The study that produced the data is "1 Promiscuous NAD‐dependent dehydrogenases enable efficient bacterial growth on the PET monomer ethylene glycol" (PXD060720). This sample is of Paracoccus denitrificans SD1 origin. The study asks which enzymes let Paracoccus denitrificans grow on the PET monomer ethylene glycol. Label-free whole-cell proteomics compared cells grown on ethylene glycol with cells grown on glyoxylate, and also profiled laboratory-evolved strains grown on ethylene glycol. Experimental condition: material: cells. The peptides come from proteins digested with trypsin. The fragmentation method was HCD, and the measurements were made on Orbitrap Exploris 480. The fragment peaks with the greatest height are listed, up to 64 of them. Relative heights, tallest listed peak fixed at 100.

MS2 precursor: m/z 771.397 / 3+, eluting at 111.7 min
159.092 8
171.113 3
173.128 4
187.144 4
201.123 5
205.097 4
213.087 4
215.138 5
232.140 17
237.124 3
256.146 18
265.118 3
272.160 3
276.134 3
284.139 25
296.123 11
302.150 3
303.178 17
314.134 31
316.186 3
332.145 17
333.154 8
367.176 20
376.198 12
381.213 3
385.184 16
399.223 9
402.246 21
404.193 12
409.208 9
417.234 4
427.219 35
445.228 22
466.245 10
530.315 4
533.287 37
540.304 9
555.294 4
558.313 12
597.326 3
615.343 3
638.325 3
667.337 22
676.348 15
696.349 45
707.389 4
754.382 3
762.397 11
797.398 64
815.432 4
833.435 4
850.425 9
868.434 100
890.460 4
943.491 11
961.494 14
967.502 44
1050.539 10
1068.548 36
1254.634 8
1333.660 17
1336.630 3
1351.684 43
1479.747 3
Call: ETTLIGFAGAPWTVATYMVAGR
Conf.: very strong, 99%
Other contenders: none
PTMs: none
Elemental formula: C106H162N26O30S
Calculated monoisotopic mass: 2311.1671 Da
Intensity explained: 91%
Backbone bonds with an ion: 17 of 21
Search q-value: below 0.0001
Protein: Uroporphyrinogen decarboxylase (hemE, A1B852)
Position in protein: 135-156
Species: Paracoccus denitrificans
Residues whose order the peaks leave open: E1-T3, G6-F7, G21-R22
Peak identities:
159.092 → Imm-W
171.113 → int(IG)
173.128 → int(TV-CO)
187.144 → int(TL-CO)
201.123 → int(TV)
205.097 → int(GF)
213.087 → b2-H2O
215.138 → int(TL)
232.140 → y2
237.124 → int(TY-CO)
256.146 → int(PW-CO)
265.118 → int(TY)
272.160 → int(TVA)
276.134 → int(GFA)
284.139 → int(PW)
303.178 → y3
314.134 → b3-H2O
316.186 → int(TTL)
332.145 → b3
333.154 → int(GFAG)
367.176 → int(PWT-H2O)
385.184 → int(PWT)
402.246 → y4
417.234 → a4
427.219 → b4-H2O
445.228 → b4
530.315 → a5
533.287 → y5
540.304 → b5-H2O
555.294 → int(PWTVA)
558.313 → b5
597.326 → b6-H2O
667.337 → y12-H2O++
676.348 → y12++
696.349 → y6
762.397 → b7
797.398 → y7
815.432 → b8-H2O
833.435 → b8
850.425 → y8-H2O
868.434 → y8
890.460 → b9
943.491 → b10-H2O
961.494 → b10
967.502 → y9
1050.539 → y10-H2O
1068.548 → y10
1254.634 → y11
1333.660 → y12-H2O
1351.684 → y12
1479.747 → y14